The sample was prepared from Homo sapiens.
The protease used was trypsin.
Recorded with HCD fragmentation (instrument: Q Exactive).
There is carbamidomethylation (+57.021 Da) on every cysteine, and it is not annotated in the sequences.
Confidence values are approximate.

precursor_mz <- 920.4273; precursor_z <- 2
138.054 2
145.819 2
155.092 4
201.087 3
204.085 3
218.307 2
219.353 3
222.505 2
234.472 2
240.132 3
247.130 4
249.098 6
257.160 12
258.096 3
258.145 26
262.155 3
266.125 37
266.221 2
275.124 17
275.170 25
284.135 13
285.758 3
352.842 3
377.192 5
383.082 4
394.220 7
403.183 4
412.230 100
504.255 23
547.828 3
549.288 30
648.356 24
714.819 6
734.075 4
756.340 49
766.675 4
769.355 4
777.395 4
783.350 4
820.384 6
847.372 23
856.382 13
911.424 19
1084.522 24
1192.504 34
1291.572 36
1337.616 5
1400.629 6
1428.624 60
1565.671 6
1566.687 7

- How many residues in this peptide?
  15 residues.

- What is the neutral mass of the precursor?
  That works out to 1838.840 Da: (m/z − 1.00728) × 2.

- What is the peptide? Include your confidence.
  AEFRHDSGYEVHHQK (very high, 99%)

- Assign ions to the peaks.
  275.170 (y2) | 412.230 (y3) | 549.288 (y4) | 648.356 (y5) | 777.395 (y6) | 1084.522 (y9) | 820.384 (y13^2+) | 201.087 (b2) | 504.255 (b4) | 756.340 (b6) | 1192.504 (b10) | 1291.572 (b11) | 1428.624 (b12) | 714.819 (b12^2+) | 1565.671 (b13) | 783.350 (b13^2+) | 847.372 (b14^2+) | 257.160 (y2-H2O) | 258.145 (y2-NH3) | 394.220 (y3-H2O) | 1400.629 (a12) | 911.424 (prec-H2O^2+) | 247.130 (internal HH-CO) | 266.125 (internal HQ) | 275.124 (internal HH) | 403.183 (internal HHQ) | 1566.687 (b13 isotope)

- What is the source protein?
  Amyloid-beta precursor protein (APP, P05067), residues 673 to 687.

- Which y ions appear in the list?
  y2, y3, y4, y5, y6, y9 and y13.